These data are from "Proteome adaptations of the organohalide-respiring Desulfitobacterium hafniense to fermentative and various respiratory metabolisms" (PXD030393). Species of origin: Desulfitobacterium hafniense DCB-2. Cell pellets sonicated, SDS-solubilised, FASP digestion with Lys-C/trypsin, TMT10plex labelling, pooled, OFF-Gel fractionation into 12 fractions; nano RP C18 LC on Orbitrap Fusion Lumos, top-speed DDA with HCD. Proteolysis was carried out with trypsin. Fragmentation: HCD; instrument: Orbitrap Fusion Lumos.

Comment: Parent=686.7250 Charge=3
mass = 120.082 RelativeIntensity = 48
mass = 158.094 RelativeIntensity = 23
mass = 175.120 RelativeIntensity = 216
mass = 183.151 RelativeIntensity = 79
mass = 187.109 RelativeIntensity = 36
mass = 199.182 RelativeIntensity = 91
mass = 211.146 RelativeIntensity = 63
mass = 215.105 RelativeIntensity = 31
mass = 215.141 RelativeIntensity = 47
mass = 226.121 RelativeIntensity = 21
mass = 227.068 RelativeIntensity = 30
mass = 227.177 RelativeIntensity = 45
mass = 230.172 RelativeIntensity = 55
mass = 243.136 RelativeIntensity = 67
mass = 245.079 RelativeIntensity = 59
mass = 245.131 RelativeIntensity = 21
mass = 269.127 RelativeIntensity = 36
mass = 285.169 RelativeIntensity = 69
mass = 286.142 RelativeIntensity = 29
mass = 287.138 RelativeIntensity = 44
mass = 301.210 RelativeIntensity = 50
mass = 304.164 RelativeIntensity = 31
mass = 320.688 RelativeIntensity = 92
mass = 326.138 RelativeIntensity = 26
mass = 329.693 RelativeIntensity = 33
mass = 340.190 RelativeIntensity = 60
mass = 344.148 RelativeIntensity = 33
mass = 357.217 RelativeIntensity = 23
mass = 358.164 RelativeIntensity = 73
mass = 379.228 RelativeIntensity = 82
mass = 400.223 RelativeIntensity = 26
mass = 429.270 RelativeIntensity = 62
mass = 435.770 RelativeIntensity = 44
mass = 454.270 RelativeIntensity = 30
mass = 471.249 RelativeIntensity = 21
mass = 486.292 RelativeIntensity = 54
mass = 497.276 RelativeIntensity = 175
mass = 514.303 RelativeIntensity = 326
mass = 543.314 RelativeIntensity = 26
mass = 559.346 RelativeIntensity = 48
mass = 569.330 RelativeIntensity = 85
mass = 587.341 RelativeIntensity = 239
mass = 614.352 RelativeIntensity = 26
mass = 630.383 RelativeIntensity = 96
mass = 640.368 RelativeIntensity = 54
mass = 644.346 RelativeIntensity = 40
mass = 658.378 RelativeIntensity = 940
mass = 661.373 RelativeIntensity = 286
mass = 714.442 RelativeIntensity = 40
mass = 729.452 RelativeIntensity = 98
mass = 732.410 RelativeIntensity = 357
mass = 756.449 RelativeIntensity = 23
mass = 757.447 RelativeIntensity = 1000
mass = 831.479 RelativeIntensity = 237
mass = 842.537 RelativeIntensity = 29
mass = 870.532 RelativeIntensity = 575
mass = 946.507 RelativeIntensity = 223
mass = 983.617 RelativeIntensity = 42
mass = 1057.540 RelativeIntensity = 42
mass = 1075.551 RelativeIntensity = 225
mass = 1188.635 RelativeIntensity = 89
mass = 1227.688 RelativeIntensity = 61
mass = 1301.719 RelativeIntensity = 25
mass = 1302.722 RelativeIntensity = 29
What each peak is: 175.12 (y1 +R); 304.16 (y2 +E); 514.30 (y4 +PL); 661.37 (y5 +F); 732.41 (y6 +A); 831.48 (y7 +V); 946.51 (y8 +D); 1075.55 (y9 +E); 1188.64 (y10 +I); 1301.72 (y11 +L); 301.21 (b1 +(+229.16)-A); 429.27 (b2 +Q); 486.29 (b3 +G); 587.34 (b4 +T); 658.38 (b5 +A); 757.45 (b6 +V); 870.53 (b7 +L); 983.62 (b8 +I); 1227.69 (b10 +ED); 158.09 (y1-NH3); 287.14 (y2-NH3); 400.22 (y3-NH3); 497.28 (y4-NH3); 644.35 (y5-NH3); 1057.54 (y9-H2O); 569.33 (b4-H2O); 640.37 (b5-H2O); 559.35 (a4); 630.38 (a5); 729.45 (a6); 842.54 (a7); 183.15 (int PL-CO); 187.11 (int DV-CO); 199.18 (int LI-CO); 211.15 (int PL); 215.11 (int DV); 215.14 (int IE-CO); 227.07 (int ED-H2O); 227.18 (int LI); 243.14 (int IE); 245.08 (int ED); 245.13 (int FP); 286.14 (int DVA); 326.14 (int EDV-H2O); 340.19 (int PLE); 344.15 (int EDV); 358.16 (int IED); 471.25 (int LIED); 120.08 (immonium F); 230.17 (whole tag); 1302.72 (y11 iso1)
First choice: (+229.16)-AQGTAVLIEDVAFPLER, probability 0.99
Backbone bonds with an ion: 15 of 16 | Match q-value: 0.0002 | From protein: D-lactate dehydrogenase (cytochrome) (Dhaf_3228, B8G1J4) | Species: Desulfitobacterium hafniense